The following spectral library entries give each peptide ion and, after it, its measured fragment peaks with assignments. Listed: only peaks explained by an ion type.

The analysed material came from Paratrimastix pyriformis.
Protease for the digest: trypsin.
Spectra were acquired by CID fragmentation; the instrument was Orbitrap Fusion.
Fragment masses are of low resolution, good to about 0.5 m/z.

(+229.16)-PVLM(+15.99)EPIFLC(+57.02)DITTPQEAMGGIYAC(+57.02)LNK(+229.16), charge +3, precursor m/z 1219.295
426.36|21 "b2"
763.57|39 "y4"
815.71|16 "b5"
834.35|75 "y5"
890.83|22 "y14++"
997.54|100 "y6"
998.54|49 "y6 13C"
1025.71|40 "b7"
1167.70|40 "y8"
1172.77|34 "b8"
1285.90|19 "b9"
1286.88|16 "b9 13C"
1446.06|13 "b10"
1674.06|37 "b12"
1675.18|23 "b12 13C"
1775.10|13 "b13"
1781.07|29 "y14"
1876.24|100 "b14"
1877.25|58 "b14 13C"
1882.17|12 "y15"
Certainty: high, 99%

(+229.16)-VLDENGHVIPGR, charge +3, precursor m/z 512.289
329.19|46 "y3"
339.77|17 "y6++"
368.38|11 "y7++"
425.31|29 "y8++ or y4-NH3"
442.29|84 "y4 or b2"
489.78|44 "y9++"
497.79|100 "b7++"
506.42|93 "p-H2O+++"
541.43|86 "y5"
542.50|13 "y5 13C"
547.35|53 "y10++ or b8++"
557.36|54 "b3"
604.01|43 "y11++ or b9++"
686.46|34 "b4"
Certainty: high, 99%

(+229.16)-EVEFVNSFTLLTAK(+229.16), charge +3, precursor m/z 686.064
376.35|44 "y1"
377.32|10 "y1 13C"
429.33|5 "y2-H2O"
447.33|39 "y2"
448.30|9 "y2 13C"
517.83|6 "b7++"
530.35|3 "y3-H2O"
548.36|36 "y3"
549.35|11 "y3 13C"
582.31|4 "b8-H2O++"
587.28|3 "b3"
591.37|7 "b8++"
633.05|23 "b9-H2O++"
641.76|7 "b9++"
643.44|8 "y4-H2O"
661.38|12 "y4"
662.55|5 "y4 13C"
698.72|14 "b10++"
734.34|3 "b4"
755.39|60 "b11++"
796.74|15 "b12-H2O++"
805.81|79 "b12++"
832.35|100 "b13-H2O++"
841.33|13 "b13++ or y13-NH3++"
947.54|4 "b6"
Certainty: high, 99%